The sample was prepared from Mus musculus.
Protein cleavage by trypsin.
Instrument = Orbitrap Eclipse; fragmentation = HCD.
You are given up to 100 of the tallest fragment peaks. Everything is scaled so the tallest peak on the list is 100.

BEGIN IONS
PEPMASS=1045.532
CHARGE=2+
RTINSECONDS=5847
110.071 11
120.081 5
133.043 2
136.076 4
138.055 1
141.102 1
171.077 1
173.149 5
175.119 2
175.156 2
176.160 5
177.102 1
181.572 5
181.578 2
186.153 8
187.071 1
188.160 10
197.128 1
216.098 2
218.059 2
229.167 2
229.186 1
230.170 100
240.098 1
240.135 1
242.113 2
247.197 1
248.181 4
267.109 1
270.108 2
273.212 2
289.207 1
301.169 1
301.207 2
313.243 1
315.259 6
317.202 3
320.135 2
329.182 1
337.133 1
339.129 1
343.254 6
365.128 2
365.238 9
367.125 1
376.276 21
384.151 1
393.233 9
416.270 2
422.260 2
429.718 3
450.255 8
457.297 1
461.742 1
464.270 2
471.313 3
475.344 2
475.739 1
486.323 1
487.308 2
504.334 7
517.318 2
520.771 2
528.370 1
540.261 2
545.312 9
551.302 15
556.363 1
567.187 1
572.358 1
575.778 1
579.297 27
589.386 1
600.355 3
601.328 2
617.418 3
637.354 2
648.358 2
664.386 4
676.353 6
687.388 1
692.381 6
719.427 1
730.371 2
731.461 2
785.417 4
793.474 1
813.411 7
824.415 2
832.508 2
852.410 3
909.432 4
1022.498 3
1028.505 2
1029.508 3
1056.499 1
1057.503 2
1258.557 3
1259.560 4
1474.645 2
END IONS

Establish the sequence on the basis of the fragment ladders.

The precursor m/z of 1045.532 at charge 2+ translates to a neutral mass of 2089.049 Da.

y ladder as read from the C-terminus, with water plus a proton (19.018) as the base:
y1 376.276: +357.258 = K(+229.16)
y2 504.334: +128.058 = Q
y3 617.418: +113.084 = L/I
y4 731.461: +114.043 = N
y5 832.508: +101.047 = T
Last y ion to MH+: 1257.55 = unidentified residues

The b ladder begins at 1.007 (a proton) and is read from the N-terminus:
b1 393.233: +392.226 = Y with the terminal +229.16
b2 450.255: +57.022 = G
b3 579.297: +129.042 = E
b4 692.381: +113.084 = L/I
b5 852.410: +160.029 = C(+57.02)
b6 909.432: +57.022 = G
b7 1056.499: +147.067 = F
b9 1258.557: +202.058 = a gap, perhaps A + M, or D + S

Partial sequence: [TMT6plex]-YGELC[Carbamidomethyl]GF(202.058 Da)TNLQK[TMT6plex]. L = Leu or Ile.

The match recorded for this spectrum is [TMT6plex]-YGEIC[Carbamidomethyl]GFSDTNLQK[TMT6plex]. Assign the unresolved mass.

SD weighs 202.059, for the gap of 202.058.
Whole peptide: calculated 2089.056 Da, measured 2089.049.

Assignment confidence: very high, 99%
Peak assignments:
  230.170 intact tag
  579.297 b3
  376.276 y1
  551.302 a3
  393.233 b1
  365.238 a1
  450.255 b2
  504.334 y2
  692.381 b4
  120.081 immonium F
  1259.560 b9 13C
  136.076 immonium Y
  664.386 a4
  909.432 b6
  852.410 b5
  617.418 y3
  1258.557 b9
  1029.508 a7 13C
  1028.505 a7
  824.415 a5
  832.508 y5
  365.128 internal C[Carbamidomethyl]GF
  731.461 y4
  133.043 immonium C(cam)
  487.308 y2-NH3
  422.260 a2
  1057.503 b7 13C
  1056.499 b7
  486.323 y2-H2O
  329.182 internal TNL